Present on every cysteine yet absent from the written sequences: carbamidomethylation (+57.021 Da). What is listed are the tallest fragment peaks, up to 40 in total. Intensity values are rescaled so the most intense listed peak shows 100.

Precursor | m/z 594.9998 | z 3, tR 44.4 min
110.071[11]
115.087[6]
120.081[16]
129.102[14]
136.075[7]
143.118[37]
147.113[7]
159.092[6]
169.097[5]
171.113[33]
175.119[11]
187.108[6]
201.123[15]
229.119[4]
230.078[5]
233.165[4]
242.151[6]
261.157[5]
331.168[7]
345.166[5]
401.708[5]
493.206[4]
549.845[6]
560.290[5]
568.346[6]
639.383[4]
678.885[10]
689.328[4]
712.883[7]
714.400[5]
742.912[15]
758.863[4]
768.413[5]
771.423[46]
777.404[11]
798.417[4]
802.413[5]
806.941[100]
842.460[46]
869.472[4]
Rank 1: VAAGGAEELRSNVLQLR
Certainty: very high, 99%
PTMs: none
Bonds covered: 8 of 16
Protein match: Neuronal pentraxin-1 (Nptx1, Q62443)
Protein positions: 46-62
Species: Mus musculus
What each peak is: 806.941 (y15 2+) | 771.423 (y14 2+) | 842.460 (y16 2+) | 143.118 (a2) | 171.113 (b2) | 742.912 (y13 2+) | 175.119 (y1) | 678.885 (y11 2+) | 549.845 (y9 2+) | 242.151 (b3) | 714.400 (y12 2+)

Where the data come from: The study's record names Homo sapiens and Mus musculus. Peptides were generated by digestion with trypsin. Fragmentation was carried out by HCD.